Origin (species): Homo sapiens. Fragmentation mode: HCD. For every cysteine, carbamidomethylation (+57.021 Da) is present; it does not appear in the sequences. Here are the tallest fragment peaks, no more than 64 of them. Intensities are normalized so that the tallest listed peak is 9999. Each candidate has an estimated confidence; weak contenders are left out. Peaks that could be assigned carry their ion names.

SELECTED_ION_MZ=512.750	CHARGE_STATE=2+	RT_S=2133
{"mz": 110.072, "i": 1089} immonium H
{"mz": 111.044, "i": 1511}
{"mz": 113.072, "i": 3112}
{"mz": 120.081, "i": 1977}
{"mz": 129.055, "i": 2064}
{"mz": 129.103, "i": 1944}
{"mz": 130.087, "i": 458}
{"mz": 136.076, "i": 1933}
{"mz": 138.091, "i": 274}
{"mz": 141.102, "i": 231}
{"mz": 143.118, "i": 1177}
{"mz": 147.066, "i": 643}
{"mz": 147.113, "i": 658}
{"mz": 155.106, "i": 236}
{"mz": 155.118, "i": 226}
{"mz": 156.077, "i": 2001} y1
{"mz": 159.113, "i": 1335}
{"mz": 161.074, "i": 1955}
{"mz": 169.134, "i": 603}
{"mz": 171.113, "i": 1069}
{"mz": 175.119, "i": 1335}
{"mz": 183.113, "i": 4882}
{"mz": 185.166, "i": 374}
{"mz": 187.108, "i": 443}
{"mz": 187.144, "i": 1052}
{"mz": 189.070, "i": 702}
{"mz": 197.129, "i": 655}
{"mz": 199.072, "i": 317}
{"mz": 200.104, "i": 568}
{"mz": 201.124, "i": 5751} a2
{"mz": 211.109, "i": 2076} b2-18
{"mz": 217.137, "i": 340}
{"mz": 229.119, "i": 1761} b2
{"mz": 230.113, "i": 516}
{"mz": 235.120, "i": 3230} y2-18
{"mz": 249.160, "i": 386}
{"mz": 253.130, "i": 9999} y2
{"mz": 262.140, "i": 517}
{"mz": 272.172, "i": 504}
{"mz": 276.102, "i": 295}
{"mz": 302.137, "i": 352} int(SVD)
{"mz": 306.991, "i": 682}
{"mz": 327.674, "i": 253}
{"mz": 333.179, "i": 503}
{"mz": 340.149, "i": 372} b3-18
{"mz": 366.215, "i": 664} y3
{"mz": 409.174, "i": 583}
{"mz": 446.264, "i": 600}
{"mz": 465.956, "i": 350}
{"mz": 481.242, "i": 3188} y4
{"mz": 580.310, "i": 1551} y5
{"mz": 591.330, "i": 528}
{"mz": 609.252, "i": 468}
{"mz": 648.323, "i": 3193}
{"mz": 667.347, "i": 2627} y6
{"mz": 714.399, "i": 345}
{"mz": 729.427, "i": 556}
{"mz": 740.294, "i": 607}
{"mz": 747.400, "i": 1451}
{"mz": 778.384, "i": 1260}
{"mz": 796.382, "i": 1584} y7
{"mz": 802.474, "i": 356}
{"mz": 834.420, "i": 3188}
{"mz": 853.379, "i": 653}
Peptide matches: {"EVESVDLPH": "90%"}
Modifications: none
Chemical formula: C44H69N11O17
Calculated mass: 1023.4873 Da
Intensity explained: 42%
Cleavages seen: 7 of 8
Protein: Serum paraoxonase/arylesterase 2 (PON2, Q15165)
Residues: 33-41
Protein's organism: Homo sapiens
Neutral mass: 1023.485 Da